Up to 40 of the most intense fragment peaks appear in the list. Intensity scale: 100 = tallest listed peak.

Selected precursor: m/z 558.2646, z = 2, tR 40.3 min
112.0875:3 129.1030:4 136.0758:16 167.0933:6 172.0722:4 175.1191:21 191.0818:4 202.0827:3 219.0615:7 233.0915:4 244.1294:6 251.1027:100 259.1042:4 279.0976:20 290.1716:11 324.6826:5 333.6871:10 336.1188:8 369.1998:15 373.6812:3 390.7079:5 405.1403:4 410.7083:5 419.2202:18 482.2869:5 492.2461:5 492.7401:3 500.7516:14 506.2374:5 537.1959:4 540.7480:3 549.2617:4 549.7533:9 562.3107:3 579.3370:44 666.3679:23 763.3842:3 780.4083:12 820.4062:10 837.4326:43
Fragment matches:
ion	m/z
y1 +R	175.1191
y2 +H(cam)	369.1998
y3 +L	482.2869
y4 +P	579.3370
y4++	290.1716
y5 +S	666.3679
y5++	333.6871
y6 +N	780.4083
y6++	390.7079
y7 +G	837.4326
y7++	419.2202
y8++ +Y	500.7516
b2 +DY	279.0976
b3 +G	336.1188
b5 +NS	537.1959
y4-NH3	562.3107
y5-H2O++	324.6826
y6-NH3	763.3842
y7-NH3	820.4062
y7-NH3++	410.7083
a2	251.1027
prec-H2O++	549.2617
prec-NH3++	549.7533
internal-GN	172.0722
internal-NS	202.0827
internal-GNS	259.1042
R-NH3 immonium	112.0875
Y immonium	136.0758
Candidate: DYGNSPLH(cam)R (highly likely, 90%)
Mods: carbamidomethylation on H8; Molecular formula: C47H70N16O16; Explained intensity: 89%; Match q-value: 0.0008; Source protein: Polypyrimidine tract-binding protein 1 (PTBP1, P26599); Residues: 455-463

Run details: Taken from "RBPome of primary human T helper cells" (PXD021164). Origin (species): Homo sapiens. The study maps RNA-binding proteins (the RBPome) of primary T helper cells by UV crosslinking followed by oligo-dT RNA interactome capture and orthogonal organic phase separation. This human RNA interactome capture subset compares UV-crosslinked with non-crosslinked CD4+ T cell blasts cultured under TH0 conditions from separate donors, plus one induced regulatory T cell sample. Sample conditions: material: induced regulatory CD4+ T cells; treatment: UV crosslinking; extract: oligo-dT RNA interactome capture eluate, RNase treated. Proteins were digested with trypsin. MS/MS on Q Exactive HF, fragmentation by HCD.